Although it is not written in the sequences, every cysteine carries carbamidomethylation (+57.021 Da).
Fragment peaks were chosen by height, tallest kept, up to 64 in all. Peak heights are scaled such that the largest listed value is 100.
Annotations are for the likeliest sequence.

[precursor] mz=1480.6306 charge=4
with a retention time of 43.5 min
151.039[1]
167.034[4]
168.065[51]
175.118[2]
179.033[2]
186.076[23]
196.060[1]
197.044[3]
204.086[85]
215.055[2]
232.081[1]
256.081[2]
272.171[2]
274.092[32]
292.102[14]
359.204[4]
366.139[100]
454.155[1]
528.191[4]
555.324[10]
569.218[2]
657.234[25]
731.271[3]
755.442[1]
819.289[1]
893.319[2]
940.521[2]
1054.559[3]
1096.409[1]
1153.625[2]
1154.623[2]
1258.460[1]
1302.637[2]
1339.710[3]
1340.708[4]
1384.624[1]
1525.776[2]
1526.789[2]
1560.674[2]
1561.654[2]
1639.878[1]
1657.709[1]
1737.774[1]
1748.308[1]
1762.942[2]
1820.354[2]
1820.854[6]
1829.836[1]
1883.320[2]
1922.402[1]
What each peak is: none
Best candidate: none found
Neutral mass: 5918.493 Da

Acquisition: Protease: trypsin. Fragmentation technique: HCD.